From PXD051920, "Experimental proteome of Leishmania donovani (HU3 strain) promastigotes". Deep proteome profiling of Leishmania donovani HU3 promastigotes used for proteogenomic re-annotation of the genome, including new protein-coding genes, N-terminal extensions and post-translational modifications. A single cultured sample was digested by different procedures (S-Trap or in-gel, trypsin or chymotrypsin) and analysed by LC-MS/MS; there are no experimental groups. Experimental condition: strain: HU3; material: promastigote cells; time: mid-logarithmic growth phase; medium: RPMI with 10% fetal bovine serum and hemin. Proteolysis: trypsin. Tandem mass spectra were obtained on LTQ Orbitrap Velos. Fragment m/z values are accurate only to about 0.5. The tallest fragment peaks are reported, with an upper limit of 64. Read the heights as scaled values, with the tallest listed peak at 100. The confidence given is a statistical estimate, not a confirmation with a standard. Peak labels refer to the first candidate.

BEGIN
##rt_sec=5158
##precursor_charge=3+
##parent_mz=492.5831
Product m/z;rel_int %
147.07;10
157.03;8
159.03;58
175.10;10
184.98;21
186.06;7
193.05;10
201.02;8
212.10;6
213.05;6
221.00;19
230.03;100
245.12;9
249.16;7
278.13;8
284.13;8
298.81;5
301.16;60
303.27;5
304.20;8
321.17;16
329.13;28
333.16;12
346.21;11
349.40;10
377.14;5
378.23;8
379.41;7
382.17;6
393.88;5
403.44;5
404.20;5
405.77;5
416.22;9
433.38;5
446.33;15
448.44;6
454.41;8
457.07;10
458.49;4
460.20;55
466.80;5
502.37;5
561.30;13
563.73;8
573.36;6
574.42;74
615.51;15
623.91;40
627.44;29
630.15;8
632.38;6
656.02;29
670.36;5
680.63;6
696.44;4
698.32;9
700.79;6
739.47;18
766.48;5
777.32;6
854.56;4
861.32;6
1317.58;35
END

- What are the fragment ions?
  - 157.03: y1-H2O
- 159.03: b2
- 175.10: y1
- 212.10: b3-H2O
- 230.03: b3
- 245.12: y2-NH3
- 301.16: a4
- 329.13: b4
- 333.16: y3
- 416.22: b5
- 446.33: y4
- 466.80: y8^2
- 561.30: y5
- 574.42: y10^2
- 623.91: y11^2
- 698.32: y6
- 861.32: y7
- 1317.58: y12

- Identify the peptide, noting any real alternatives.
  #1 TGAVSQAYHDLASR, probability 99%

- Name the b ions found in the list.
  b2, b3, b4 and b5.